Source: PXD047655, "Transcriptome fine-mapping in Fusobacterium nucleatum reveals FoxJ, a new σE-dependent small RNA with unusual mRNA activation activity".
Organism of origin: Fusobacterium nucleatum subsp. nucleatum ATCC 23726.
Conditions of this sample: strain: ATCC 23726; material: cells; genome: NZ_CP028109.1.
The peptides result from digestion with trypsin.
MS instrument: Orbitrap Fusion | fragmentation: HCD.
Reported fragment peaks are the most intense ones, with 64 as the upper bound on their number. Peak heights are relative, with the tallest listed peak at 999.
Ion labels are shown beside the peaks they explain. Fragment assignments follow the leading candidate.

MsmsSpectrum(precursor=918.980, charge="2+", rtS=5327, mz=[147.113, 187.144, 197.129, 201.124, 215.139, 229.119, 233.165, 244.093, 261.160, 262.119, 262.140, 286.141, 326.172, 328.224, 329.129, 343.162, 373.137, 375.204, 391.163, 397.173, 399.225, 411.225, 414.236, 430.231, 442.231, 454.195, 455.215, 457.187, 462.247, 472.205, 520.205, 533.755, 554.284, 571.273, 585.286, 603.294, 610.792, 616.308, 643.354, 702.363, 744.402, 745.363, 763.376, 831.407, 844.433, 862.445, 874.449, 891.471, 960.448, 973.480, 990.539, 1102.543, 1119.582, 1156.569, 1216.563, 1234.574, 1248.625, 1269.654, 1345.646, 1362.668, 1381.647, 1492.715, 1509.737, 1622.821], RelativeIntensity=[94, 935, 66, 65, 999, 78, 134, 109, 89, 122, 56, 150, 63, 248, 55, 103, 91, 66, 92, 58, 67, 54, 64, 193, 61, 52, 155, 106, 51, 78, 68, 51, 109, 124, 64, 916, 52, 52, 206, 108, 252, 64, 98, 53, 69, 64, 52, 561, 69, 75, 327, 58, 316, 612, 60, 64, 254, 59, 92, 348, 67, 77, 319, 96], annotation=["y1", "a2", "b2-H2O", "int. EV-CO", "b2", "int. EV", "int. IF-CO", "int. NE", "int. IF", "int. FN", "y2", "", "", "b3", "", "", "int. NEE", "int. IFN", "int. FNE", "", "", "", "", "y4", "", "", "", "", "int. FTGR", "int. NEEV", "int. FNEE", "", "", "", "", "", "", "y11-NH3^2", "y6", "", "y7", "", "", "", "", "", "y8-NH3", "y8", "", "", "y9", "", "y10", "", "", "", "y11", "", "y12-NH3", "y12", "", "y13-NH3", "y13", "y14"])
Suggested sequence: TIIFNEEVFTGRPADK, probability 99%
Modifications: none; Theoretical neutral mass: 1835.9418 Da; Matched intensity: 63%; Protein: HMGL-like protein (oadA, D5RB19); Organism: Fusobacterium nucleatum; Measured neutral mass: 1835.945 Da